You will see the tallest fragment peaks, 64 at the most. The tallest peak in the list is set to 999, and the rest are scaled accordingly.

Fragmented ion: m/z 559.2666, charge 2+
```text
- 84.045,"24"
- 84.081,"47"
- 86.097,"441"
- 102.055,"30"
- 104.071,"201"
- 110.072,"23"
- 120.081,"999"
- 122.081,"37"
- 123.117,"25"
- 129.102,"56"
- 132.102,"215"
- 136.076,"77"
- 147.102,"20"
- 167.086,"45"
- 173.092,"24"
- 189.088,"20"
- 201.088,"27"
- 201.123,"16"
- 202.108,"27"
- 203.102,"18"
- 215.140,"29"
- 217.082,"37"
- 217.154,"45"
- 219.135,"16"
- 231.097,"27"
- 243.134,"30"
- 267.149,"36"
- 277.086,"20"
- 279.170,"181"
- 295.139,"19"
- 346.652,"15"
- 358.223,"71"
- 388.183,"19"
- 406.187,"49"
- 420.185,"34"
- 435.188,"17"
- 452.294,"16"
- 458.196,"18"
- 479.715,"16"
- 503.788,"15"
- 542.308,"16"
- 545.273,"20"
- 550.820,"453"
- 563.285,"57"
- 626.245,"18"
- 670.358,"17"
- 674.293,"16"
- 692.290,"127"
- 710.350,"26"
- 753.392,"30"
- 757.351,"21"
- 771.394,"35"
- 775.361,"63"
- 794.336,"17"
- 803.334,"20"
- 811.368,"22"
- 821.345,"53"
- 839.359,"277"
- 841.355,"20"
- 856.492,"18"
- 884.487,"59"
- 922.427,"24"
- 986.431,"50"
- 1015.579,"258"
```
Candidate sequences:
  M[+15.9949]EKGTEFFL	95%
Calculated mass: 1116.5161 Da; Mass error: +2.2 ppm; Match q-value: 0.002; From protein: Nucleus accumbens-associated protein 1 (NACC1, Q96RE7); Protein positions: 113-121; Precursor neutral mass: 1116.519 Da; Residues the ladder does not order: M1-E2, K3-E6
Peak assignments: 120.081 imm(F), 86.097 imm(L/I), 839.359 b7, 132.102 y1, 279.170 y2, 692.290 b6, 775.361 b7-64, 821.345 b7-18, 986.431 b8, 84.081 imm(K-17), 420.185 b7^2, 102.055 imm(E), 231.097 TE internal, 922.427 b8-64, 84.045 imm(E-18), 811.368 a7, 277.086 b2, 203.102 TE-28 internal, 435.188 GTEF internal, 346.652 b6^2

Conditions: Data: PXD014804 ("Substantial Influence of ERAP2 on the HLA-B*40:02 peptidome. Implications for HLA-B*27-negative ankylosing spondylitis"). The sample was taken from Homo sapiens. Protease digestion: not performed. The fragmentation method was HCD, and the measurements were made on Q Exactive.